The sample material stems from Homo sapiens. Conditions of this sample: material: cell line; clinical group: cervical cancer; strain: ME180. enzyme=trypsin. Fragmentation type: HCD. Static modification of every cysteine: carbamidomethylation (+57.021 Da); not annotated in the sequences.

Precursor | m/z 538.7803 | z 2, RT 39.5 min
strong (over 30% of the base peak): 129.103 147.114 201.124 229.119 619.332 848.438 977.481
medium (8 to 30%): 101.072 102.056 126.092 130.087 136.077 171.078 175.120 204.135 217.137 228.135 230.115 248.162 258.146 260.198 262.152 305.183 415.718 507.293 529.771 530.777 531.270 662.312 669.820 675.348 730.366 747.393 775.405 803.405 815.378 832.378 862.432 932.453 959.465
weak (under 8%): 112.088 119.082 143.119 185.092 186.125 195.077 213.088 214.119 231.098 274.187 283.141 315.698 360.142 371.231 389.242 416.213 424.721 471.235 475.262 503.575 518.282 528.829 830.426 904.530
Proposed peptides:
1. VETQTEELK - 0.99
Share of listed intensity explained: 61% | Organism: Homo sapiens | Measured neutral mass: 1075.546 Da | Stretches of unproven order: none
Fragment ions:
mz,ion
147.114,y1
260.198,y2
389.242,y3
518.282,y4
619.332,y5
747.393,y6
848.438,y7
424.721,y7^2
977.481,y8
229.119,b2
129.103,y1-H2O
130.087,y1-NH3
371.231,y3-H2O
730.366,y6-NH3
830.426,y7-H2O
415.718,y7-H2O^2
416.213,y7-NH3^2
959.465,y8-H2O
201.124,a2
529.771,prec-H2O^2
213.088,int. ET-H2O
230.115,int. TQ
231.098,int. ET
360.142,int. TEE
101.072,Q immonium
102.056,E immonium